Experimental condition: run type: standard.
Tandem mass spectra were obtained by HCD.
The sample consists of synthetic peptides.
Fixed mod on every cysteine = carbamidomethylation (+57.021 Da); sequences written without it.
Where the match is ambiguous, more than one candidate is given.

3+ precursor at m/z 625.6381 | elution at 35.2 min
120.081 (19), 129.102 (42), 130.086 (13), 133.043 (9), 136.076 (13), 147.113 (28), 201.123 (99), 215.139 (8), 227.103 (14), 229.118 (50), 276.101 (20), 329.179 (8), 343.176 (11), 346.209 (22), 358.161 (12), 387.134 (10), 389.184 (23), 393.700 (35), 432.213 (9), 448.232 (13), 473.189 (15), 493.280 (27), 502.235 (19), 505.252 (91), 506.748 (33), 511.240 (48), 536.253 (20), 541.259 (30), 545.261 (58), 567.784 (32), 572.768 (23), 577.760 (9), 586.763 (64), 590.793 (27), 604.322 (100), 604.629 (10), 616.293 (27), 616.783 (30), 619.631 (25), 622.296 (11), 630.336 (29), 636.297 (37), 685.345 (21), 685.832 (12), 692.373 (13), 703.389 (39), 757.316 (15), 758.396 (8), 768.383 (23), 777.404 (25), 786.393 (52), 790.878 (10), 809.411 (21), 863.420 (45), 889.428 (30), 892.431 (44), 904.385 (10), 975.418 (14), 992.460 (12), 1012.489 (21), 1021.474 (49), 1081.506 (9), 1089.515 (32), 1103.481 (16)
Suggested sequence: PCSRAITPECVVGWSR
How sure: high
Alternative assignments: nothing close
Modifications: only the fixed ones
Share of listed intensity explained: 49%
Order not fixed by the main ion series: S3-I6, W14-R16
Interpreted peaks: y5 at 604.322; y4 at 505.252; b10^2+ at 586.763; y9^2+ at 545.261; b7 at 786.393; y7 at 863.420; y6 at 703.389; b11^2+ at 636.297; b7^2+ at 393.700; b9^2+ at 506.748; y9 at 1089.515; y15^2+ at 889.428; precursor-H2O^3+ at 619.631; b7-H2O at 768.383; b9 at 1012.489; y14^2+ at 809.411; b6 at 685.345; y9-H2O^2+ at 536.253; int PE at 227.103; y3 at 448.232; b12^2+ at 685.832; y8 at 992.460; b6^2+ at 343.176; int PEC at 387.134; imm. C(cam) at 133.043; b10-H2O^2+ at 577.760; y7^2+ at 432.213; a7 at 758.396; int IT at 215.139